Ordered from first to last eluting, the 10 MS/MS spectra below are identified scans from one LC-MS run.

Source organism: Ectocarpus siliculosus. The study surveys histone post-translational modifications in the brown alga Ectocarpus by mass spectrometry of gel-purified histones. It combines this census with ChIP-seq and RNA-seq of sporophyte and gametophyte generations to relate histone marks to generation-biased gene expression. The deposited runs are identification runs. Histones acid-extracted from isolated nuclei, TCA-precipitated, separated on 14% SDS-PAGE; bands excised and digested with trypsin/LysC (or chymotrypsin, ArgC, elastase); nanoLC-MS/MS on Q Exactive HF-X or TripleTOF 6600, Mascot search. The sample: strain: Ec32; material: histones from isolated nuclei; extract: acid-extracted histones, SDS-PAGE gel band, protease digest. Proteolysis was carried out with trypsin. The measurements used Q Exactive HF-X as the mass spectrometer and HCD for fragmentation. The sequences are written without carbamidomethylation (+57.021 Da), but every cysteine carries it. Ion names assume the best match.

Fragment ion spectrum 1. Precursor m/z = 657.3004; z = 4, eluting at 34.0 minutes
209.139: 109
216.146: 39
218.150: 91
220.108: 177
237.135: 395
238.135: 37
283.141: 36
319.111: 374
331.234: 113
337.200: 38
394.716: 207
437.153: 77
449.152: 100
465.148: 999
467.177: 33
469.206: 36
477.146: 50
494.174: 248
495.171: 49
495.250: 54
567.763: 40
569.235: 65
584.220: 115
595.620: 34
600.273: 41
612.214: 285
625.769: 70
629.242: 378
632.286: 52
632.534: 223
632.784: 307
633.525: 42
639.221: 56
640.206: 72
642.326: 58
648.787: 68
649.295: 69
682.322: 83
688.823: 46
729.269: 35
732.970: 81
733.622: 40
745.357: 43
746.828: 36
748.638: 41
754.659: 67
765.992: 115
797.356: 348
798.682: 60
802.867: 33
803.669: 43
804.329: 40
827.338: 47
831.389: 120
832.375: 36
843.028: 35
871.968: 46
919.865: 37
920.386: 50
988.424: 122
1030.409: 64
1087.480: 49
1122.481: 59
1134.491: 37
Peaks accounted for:
mz,ion
218.150,y2 +AK
331.234,y3 +L
337.200,y6^2+ +RAD
394.716,y7^2+ +D
567.763,y10^2+ +CAD
632.286,y11^2+ +E
688.823,y12^2+ +L
745.357,y13^2+ +L
802.867,y14^2+ +D
831.389,y15^2+ +G
600.273,y16^3+ +H
797.356,y20^3+
843.028,y21^3+ +H
632.534,y21^4+
237.135,b2 +VH
569.235,b9^2+
625.769,b10^2+ +L
682.322,b11^2+ +L
746.828,b12^2+ +E
765.992,b19^3+
803.669,b20^3+ +L
209.139,a2
632.784,y21^4+ 13C
Best hit: VHK[Methyl]ECCHGDLLECADDRADLAK
Reliability: 99%
Modifications: methylation on K3; Molecular formula: C106H172N34O38S3; Precursor error: -0.3 ppm; Matched intensity: 38%; Organism: Bos taurus

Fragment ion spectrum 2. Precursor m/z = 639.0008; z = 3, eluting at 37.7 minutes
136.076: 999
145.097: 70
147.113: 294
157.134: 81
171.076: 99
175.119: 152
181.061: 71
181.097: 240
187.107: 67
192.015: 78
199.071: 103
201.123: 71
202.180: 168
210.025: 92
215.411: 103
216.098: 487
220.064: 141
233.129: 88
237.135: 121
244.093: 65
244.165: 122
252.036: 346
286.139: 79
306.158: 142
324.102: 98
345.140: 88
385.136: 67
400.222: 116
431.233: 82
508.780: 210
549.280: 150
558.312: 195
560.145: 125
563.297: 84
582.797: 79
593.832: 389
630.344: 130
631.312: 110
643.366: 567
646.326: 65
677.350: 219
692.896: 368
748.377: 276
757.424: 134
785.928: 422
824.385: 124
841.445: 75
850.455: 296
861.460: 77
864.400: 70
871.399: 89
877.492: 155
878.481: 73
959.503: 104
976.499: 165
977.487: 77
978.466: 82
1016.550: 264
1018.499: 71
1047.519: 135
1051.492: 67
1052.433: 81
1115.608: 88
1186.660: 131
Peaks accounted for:
mz,ion
147.113,y1 +K
1016.550,y11
508.780,y11^2+
1115.608,y12 +V
558.312,y12^2+
1186.660,y13 +A
593.832,y13^2+
643.366,y14^2+ +V
692.896,y15^2+ +V
757.424,y16^2+ +E
785.928,y17^2+ +G
850.455,y18^2+ +E
216.098,b2 +TN
345.140,b3 +E
431.233,y5-H2O
841.445,y18-H2O^2+
199.071,b2-NH3
385.136,b4-NH3
201.123,internal VT
244.093,internal NE
286.139,internal GEV
Best hit: TNEGEVVAVGPGRVTGSGTK
Reliability: 90%
Modifications: none; Molecular formula: C79H135N25O30; Precursor error: -0.1 ppm; Matched intensity: 43%; Organism: Ectocarpus siliculosus

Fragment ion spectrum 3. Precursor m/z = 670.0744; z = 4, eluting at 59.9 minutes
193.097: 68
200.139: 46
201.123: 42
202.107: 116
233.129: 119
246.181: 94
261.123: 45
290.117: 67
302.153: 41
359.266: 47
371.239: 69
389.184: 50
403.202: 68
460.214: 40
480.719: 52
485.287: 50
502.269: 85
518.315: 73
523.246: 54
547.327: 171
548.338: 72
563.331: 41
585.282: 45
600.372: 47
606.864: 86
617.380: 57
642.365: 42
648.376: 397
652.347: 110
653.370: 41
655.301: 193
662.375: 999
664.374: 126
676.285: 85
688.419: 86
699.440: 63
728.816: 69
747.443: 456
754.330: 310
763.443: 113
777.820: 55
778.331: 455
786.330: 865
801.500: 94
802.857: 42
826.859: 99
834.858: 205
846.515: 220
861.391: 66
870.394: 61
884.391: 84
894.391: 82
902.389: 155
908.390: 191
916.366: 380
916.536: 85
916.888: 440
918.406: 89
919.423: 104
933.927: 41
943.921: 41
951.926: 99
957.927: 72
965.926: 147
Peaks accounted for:
mz,ion
246.181,y2 +VK
359.266,y3 +I
547.327,y5 +GM
648.376,y6 +T
747.443,y7 +V
846.515,y8 +V
655.301,b11^2+
728.816,b12^2+ +M[Oxidation]
786.330,b13^2+ +D
834.858,b14^2+ +P
965.926,b16^2+ +YV
777.820,b13-NH3^2+
193.097,a2
290.117,internal TGM
302.153,internal GMI
389.184,internal VTGM
403.202,internal TGMI
Best hit: GYFEDRRPSSNM[Oxidation]DPYVVTGMIVK
Reliability: 90%
Modifications: oxidation on M12; Molecular formula: C117H181N31O37S2; Precursor error: +0.3 ppm; Matched intensity: 36%

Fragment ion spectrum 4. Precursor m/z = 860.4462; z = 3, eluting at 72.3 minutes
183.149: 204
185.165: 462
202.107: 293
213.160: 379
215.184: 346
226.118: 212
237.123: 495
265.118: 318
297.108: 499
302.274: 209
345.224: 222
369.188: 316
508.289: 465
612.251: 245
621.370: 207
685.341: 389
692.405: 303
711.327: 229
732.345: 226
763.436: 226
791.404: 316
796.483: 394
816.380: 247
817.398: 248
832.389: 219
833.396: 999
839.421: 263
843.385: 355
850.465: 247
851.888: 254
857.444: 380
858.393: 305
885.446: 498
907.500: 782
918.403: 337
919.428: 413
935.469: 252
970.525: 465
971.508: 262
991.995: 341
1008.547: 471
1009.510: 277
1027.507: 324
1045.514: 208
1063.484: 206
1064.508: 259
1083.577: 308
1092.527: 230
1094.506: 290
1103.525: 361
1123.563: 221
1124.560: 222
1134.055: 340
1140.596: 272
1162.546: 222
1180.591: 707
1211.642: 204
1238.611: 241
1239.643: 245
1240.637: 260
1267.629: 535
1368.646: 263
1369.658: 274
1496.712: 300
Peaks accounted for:
mz,ion
345.224,y3 +GLR
508.289,y4 +Y
621.370,y5 +I
692.405,y6 +A
763.436,y7 +A
850.465,y8 +S
907.500,y9 +G
1008.547,y10 +T
1123.563,y11 +D
1180.591,y12 +G
1267.629,y13 +S
1496.712,y16 +GAT
857.444,b9
970.525,b10 +I
1211.642,b13 +LGA
839.421,b9-H2O
935.469,b21-H2O^2+
1027.507,b23-H2O^2+
1124.560,y11 13C
Best hit: AKGEEAGLTILGATSGDTGSAAIYGLR
Reliability: 99%
Modifications: none; Molecular formula: C110H183N31O40; Precursor error: -2.7 ppm; Matched intensity: 32%; Organism: Ectocarpus siliculosus

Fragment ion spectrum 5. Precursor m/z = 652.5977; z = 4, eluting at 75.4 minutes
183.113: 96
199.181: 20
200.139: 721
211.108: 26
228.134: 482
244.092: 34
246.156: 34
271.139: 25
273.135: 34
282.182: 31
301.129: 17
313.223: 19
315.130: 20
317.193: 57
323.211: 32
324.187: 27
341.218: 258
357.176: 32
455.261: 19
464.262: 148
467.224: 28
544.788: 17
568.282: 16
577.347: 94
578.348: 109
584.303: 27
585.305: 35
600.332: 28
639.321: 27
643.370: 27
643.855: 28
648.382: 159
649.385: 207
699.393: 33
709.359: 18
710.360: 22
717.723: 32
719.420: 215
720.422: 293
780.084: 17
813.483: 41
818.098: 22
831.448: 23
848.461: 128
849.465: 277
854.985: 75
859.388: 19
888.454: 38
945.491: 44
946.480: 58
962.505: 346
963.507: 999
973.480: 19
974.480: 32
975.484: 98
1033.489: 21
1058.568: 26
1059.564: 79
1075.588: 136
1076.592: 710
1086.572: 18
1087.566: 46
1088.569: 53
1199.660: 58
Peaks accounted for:
mz,ion
888.454,y8
975.484,y9 +S
1088.569,y10 +I
544.788,y10^2+
699.393,y13^2+ +PLV
854.985,y16^2+ +PTL
717.723,y20^3+
271.139,b3 +GVN
Best hit: GVNWASFHPTLPLVISGADDRQVK
Reliability: 90%
Modifications: none; Molecular formula: C118H183N33O34; Precursor error: +0.4 ppm; Matched intensity: 5%; Organism: Ectocarpus siliculosus
Further peaks fit a co-eluting peptide: NLLNEAAIFAAR (2+), giving b2 228.134, y2 246.156, y3 317.193, b3 341.218, b4 455.261, y4 464.262, y5 577.347, b5 584.303, y6 648.382, y7 719.420, y8 848.461, y9 962.505, y10 1075.588

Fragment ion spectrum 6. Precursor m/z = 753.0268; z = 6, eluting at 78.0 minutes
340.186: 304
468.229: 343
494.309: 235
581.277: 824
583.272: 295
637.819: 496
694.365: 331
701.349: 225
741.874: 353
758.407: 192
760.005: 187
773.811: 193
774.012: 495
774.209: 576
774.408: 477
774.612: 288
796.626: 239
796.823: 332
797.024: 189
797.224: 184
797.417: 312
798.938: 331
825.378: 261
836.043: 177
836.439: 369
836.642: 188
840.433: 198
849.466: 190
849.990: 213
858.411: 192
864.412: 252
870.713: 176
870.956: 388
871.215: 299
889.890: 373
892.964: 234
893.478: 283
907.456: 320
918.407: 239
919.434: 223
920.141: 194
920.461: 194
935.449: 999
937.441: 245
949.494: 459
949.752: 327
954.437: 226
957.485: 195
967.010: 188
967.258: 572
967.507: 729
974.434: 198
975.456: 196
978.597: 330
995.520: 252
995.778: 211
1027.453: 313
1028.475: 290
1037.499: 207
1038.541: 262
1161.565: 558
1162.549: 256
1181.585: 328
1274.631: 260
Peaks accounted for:
mz,ion
825.378,y14^2+
889.890,y15^2+ +E
1027.453,y17^2+ +FQ
701.349,b5
864.412,b6 +Y
935.449,b7 +A
468.229,b7^2+
1161.565,b9 +PE
581.277,b9^2+
1274.631,b10 +L
637.819,b10^2+
694.365,b11^2+ +L
907.456,a7
340.186,internal PEL
Best hit: RHPYFYAPELLYYANKYNGVFQECCQAEDKGACLLPK
Reliability: 90%
Modifications: only the fixed ones; Molecular formula: C205H298N52O58S3; Precursor error: +0.9 ppm; Matched intensity: 29%; Organism: Bos taurus

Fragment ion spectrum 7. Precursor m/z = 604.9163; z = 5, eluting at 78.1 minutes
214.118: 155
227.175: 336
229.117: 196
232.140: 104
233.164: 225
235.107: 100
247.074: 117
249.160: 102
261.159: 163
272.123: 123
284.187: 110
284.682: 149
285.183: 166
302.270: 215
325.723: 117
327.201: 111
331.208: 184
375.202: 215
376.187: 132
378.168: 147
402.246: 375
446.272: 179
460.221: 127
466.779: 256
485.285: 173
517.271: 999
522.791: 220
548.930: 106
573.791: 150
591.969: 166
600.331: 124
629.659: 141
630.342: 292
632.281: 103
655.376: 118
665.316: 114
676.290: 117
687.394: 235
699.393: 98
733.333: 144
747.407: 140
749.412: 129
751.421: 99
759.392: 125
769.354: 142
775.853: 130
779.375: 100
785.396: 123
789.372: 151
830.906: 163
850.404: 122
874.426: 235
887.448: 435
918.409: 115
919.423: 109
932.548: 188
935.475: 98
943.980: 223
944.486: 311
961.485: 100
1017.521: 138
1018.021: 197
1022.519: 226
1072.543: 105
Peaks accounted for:
mz,ion
232.140,y2 +GR
331.208,y3 +V
402.246,y4 +A
517.271,y5 +D
759.392,y7 +EI
874.426,y8 +D
830.906,b14^2+
887.448,b15^2+ +I
591.969,b15^3+
943.980,b16^2+ +I
629.659,b16^3+
1017.521,b17^2+ +F
935.475,b16-NH3^2+
376.187,internal DLF
944.486,b16^2+ 13C
1018.021,b17^2+ 13C
Best hit: VRDLFDKAKENSPCIIFIDEIDAVGR
Reliability: 90%
Modifications: only the fixed ones; Molecular formula: C133H214N36O42S; Precursor error: +0.5 ppm; Matched intensity: 36%; Organism: Ectocarpus siliculosus

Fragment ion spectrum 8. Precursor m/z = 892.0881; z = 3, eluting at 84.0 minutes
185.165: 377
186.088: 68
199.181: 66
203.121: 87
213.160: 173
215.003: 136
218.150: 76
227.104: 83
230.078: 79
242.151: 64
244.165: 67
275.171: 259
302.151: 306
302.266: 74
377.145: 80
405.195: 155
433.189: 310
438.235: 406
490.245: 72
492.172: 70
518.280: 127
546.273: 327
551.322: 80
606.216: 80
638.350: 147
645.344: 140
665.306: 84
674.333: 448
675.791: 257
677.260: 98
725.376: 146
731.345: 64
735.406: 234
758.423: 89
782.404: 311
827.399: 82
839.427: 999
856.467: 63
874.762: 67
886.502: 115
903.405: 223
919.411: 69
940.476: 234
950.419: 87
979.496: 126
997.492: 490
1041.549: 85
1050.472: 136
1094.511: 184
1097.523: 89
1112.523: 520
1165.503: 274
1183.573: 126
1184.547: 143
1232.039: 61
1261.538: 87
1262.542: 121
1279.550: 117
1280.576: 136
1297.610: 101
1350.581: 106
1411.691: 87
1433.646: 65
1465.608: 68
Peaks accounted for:
mz,ion
218.150,y2 +AK
275.171,y3 +G
438.235,y4 +Y
551.322,y5 +I
638.350,y6 +S
725.376,y7 +S
782.404,y8 +G
839.427,y9 +G
940.476,y10 +T
997.492,y11 +G
1112.523,y12 +D
1297.610,y14 +NA
213.160,b2 +VI
645.344,b6
758.423,b7 +L
490.245,y11-H2O^2+
1094.511,y12-H2O
1280.576,y14-NH3
185.165,a2
186.088,internal QG
230.078,internal DN
242.151,internal LQ
302.151,internal PGF
377.145,internal FDN
433.189,internal PGFM
492.172,internal DFDN
546.273,internal PGFML
674.333,internal PGFMLQ
Best hit: VIPGFMLQGGDFDNADGTGGSSIYGAK
Reliability: 99%
Modifications: none; Molecular formula: C117H176N30O40S; Precursor error: +1.6 ppm; Matched intensity: 63%; Organism: Ectocarpus siliculosus

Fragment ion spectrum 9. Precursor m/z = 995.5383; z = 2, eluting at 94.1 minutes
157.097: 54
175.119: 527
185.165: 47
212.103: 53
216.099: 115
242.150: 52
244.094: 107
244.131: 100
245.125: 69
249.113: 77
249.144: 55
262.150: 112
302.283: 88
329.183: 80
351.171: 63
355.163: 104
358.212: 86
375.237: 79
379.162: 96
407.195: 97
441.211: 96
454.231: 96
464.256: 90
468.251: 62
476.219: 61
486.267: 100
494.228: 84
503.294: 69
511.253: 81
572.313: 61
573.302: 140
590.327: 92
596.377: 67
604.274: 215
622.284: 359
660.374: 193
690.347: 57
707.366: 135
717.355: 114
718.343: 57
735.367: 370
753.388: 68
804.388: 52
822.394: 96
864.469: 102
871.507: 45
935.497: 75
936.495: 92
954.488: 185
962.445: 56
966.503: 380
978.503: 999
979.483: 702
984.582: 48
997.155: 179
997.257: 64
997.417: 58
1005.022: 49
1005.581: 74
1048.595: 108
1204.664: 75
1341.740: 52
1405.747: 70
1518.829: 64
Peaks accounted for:
mz,ion
351.171,y3 +GM[Oxidation]K
464.256,y4 +L
660.374,y6 +PV
864.469,y8 +GF
935.497,y9 +A
1048.595,y10 +L
1204.664,y12 +GV
1405.747,y14 +SN
1518.829,y15 +L
157.097,b2 +GV
596.377,y6-CH4SO
871.507,y9-CH4SO
984.582,y10-CH4SO
355.163,b4-H2O
454.231,b5-H2O
Best hit: GVESVLSNGVLAGFPVLGM[Oxidation]K
Reliability: 90%
Modifications: oxidation on M19; Molecular formula: C89H148N22O27S; Precursor error: +0.8 ppm; Matched intensity: 15%; Organism: Ectocarpus siliculosus

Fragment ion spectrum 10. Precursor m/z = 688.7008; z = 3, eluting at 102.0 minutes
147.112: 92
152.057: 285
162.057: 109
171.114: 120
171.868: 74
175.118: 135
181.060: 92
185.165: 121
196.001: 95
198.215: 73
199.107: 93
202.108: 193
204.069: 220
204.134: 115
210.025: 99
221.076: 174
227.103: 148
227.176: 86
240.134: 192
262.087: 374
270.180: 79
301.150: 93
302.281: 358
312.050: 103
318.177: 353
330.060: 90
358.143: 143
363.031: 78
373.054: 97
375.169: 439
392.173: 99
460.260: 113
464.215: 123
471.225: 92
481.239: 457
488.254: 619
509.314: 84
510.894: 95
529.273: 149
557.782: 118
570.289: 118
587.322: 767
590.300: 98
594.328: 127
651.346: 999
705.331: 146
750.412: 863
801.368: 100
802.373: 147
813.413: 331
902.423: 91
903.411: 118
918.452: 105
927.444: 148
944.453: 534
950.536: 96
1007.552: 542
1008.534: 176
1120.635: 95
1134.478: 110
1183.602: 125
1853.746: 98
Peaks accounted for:
mz,ion
147.112,y1 +K
204.134,y2 +G
318.177,y3 +N
481.239,y4 +Y
594.328,y5 +I
651.346,y6 +G
750.412,y7 +V
950.536,y9 +SI
1007.552,y10 +G
1120.635,y11 +I
262.087,b2 +NM[Oxidation]
375.169,b3 +L
488.254,b4 +I
587.322,b5 +V
813.413,b7 +PE
944.453,b8 +M
301.150,y3-NH3
464.215,y4-NH3
358.143,b3-NH3
471.225,b4-NH3
570.289,b5-NH3
927.444,b8-NH3
460.260,a4
171.114,internal IG
199.107,internal PE-CO
227.103,internal PE
227.176,internal LI
270.180,internal IVG
Best hit: NM[Oxidation]LIVPEMIGSIVGIYNGK
Reliability: 99%
Modifications: oxidation on M2; Molecular formula: C92H154N22O27S2; Precursor error: +0.5 ppm; Matched intensity: 65%; Organism: Ectocarpus siliculosus